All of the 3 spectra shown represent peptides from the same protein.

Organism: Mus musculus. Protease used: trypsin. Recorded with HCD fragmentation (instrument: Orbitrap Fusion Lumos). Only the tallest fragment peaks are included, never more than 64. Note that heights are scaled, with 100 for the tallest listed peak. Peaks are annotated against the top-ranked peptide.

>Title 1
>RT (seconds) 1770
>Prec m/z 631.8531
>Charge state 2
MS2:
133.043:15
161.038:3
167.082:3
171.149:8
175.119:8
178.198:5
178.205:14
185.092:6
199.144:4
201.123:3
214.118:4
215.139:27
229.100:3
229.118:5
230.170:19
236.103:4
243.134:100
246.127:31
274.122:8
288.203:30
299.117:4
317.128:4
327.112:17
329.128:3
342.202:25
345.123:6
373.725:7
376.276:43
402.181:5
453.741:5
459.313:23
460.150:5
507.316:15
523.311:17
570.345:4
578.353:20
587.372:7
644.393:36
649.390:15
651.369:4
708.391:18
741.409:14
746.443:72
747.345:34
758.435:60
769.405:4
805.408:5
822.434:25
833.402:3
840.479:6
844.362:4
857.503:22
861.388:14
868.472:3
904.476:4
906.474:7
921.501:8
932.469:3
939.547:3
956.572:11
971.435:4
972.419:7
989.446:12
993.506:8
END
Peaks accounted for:
b2 243.134
y5-64 758.435
y1 376.276
y4-64 644.393
a2 215.139
y5 822.434
b3 342.202
y2-64 459.313
y6-64 857.503
cleaved tag 230.170
y4 708.391
y2 523.311
y7-64 956.572
y6 921.501
y3-64 587.372
y5-17 805.408
y3 651.369
y6-17 904.476
Putative peptide: IEVVNGQM[Oxidation]K[TMT6plex] [99%]

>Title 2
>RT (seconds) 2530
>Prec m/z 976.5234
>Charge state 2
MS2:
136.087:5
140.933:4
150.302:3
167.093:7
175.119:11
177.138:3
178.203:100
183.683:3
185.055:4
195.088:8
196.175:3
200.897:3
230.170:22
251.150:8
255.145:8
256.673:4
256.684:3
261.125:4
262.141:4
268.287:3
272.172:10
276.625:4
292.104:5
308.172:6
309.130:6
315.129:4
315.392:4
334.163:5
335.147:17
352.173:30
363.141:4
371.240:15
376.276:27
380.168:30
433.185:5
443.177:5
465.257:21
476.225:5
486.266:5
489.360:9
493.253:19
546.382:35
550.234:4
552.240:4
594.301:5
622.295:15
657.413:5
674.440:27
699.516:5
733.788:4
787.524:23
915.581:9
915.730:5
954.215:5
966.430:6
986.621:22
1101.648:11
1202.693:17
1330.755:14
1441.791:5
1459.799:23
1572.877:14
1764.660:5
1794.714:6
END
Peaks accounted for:
y3 546.382
a4 352.173
b4 380.168
y4 674.440
y1 376.276
y11 1459.799
y5 787.524
cleaved tag 230.170
y7 986.621
a5 465.257
b5 493.253
y9 1202.693
b6 622.295
y10 1330.755
y12 1572.877
y8 1101.648
y2 489.360
y6 915.581
int. GH 195.088
int. HL 251.150
int. GH-28 167.093
int. GHL 308.172
b9 966.430
int. NGH 309.130
a6 594.301
y4-17 657.413
y11-18 1441.791
b5-17 476.225
b4-17 363.141
int. DAQ 315.129
Putative peptide: ANGHLEQTDAQIQGLK[TMT6plex] [99%]

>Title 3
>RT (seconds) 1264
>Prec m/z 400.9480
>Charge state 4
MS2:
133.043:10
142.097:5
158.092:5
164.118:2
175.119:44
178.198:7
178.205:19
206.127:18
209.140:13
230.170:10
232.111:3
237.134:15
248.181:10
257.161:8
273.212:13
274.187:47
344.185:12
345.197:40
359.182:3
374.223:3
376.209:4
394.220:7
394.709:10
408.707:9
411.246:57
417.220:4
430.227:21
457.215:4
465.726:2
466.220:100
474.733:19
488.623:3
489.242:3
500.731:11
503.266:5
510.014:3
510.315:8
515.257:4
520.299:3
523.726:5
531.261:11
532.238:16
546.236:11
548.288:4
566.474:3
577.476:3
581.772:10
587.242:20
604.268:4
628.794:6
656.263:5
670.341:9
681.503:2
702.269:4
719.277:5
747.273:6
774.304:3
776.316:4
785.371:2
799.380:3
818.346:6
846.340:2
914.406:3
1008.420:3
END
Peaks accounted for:
b6^2+ 466.220
y3 411.246
y2 274.187
y1 175.119
b1 345.197
y3^2+ 206.127
int. VH 237.134
int. VH-28 209.140
b4^2+ 344.185
b3 531.261
b7^2+ 546.236
imm C(cam) 133.043
cleaved tag 230.170
y5 670.341
b5^2+ 408.707
y2-17 257.161
y4 510.315
y3-17 394.220
y10^2+ 628.794
y1-17 158.092
a3 503.266
b6-18^2+ 457.215
b5-17 799.380
a2 374.223
y6 785.371
Putative peptide: [TMT6plex]-N[Deamidated]GEREDC[Carbamidomethyl]VHVR [99%]

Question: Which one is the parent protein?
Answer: C-type lectin domain family 4 member F (Clec4f, P70194).

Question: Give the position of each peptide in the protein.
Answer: ANGHLEQTDAQIQGLK (291-306), IEVVNGQMK (319-327), NGEREDCVHVR (510-520).

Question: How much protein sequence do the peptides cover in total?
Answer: 7% of the sequence (36 out of 548 residues).